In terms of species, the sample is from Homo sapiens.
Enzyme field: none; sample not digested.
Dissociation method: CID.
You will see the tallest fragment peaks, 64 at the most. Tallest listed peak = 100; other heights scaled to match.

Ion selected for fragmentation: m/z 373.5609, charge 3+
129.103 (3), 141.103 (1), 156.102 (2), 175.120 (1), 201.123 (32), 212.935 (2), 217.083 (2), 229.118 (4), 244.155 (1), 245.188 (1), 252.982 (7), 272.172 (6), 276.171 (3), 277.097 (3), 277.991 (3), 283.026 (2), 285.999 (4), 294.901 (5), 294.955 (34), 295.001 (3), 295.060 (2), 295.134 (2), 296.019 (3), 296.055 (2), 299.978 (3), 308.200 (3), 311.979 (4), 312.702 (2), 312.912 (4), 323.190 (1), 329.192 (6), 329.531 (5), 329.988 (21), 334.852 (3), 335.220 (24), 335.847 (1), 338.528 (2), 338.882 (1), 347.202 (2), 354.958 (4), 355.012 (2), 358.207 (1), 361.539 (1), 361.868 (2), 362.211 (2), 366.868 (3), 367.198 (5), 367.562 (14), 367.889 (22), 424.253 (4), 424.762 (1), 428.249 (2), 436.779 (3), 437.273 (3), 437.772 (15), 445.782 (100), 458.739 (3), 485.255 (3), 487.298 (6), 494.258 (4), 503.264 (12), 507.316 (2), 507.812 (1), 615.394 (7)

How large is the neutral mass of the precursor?
1117.661 Da, which is the difference m/z − 1.00728 multiplied by 3.

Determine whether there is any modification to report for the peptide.
Nope.

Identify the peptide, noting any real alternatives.
DIFKKSKPR, 99%

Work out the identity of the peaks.
445.78 y7^2, 201.12 a2, 335.22 y8^3, 367.89 p-17^3, 367.56 p-18^3, 615.39 y5, 272.17 y2, 487.30 y4, 424.25 b7^2, 229.12 b2, 276.17 int FK, 437.27 y7-17^2, 436.78 y7-18^2, 308.20 y5^2, 175.12 y1, 244.16 y4^2